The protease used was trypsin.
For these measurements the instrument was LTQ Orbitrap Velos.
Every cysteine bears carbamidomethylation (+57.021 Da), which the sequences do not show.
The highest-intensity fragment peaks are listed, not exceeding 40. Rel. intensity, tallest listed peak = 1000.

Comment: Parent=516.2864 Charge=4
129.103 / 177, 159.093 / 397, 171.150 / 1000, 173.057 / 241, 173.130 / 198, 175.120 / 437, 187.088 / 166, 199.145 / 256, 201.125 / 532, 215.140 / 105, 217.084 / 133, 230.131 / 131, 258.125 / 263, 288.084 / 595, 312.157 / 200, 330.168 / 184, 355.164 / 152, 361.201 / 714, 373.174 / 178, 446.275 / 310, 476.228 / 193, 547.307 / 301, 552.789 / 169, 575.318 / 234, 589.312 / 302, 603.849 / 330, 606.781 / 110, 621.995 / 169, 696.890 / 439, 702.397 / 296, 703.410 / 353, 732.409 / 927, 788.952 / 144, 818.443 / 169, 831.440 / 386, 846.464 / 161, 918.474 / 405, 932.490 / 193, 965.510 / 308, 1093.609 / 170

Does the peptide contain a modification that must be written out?
Nope.

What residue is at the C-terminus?
Residue: arginine (R).

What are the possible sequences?
VVGDDIAWLKFDKEGTLR (prob. 99%)

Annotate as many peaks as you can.
175.120  y1
446.275  y4
575.318  y5
703.410  y6
818.443  y7
965.510  y8
1093.609  y9
547.307  y9++
603.849  y10++
696.890  y11++
732.409  y12++
788.952  y13++
846.464  y14++
932.490  y16++
621.995  y16+++
199.145  b2
171.150  a2
173.057  GD internal
215.140  TL internal
230.131  AW-CO internal
258.125  AW internal
288.084  GDD internal
355.164  DKE-H2O internal
373.174  DKE internal
159.093  W immonium

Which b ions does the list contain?
b2.

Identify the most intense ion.
The ion a2 gives the peak at m/z 171.150; it corresponds to the first 2 residues (VV), charge 1+, minus CO.

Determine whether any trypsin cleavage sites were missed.
2: after K10 and K13.